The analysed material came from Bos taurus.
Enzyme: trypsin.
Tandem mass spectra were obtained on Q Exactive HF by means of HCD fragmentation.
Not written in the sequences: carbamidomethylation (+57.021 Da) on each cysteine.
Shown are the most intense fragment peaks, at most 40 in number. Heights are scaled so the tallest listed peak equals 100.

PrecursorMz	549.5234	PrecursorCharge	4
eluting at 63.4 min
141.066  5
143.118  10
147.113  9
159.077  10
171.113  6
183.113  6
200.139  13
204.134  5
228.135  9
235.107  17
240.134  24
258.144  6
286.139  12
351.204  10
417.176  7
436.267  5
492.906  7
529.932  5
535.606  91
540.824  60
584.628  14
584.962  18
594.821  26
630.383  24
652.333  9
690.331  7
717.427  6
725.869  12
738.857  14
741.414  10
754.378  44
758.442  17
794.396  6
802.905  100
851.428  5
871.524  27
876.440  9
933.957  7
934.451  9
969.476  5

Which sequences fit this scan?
{"GTVADFPGFDERADAETLRK": "99%"}

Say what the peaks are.
147.113  y1
717.427  y6
594.821  y10^2
652.333  y11^2
725.869  y12^2
754.378  y13^2
802.905  y14^2
535.606  y14^3
876.440  y15^2
584.628  y15^3
933.957  y16^2
969.476  y17^2
159.077  b2
258.144  b3
200.139  y3-NH3^2
794.396  y14-NH3^2
141.066  b2-H2O
240.134  b3-H2O
143.118  internal VA-CO
171.113  internal VA
286.139  internal VAD
417.176  internal DFPG
584.962  y15^3 13C
934.451  y16^2 13C

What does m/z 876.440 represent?
The signal at m/z 876.440 corresponds to y15^2, namely the last 15 residues (FPGFDERADAETLRK), charge 2+.

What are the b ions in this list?
b2 and b3.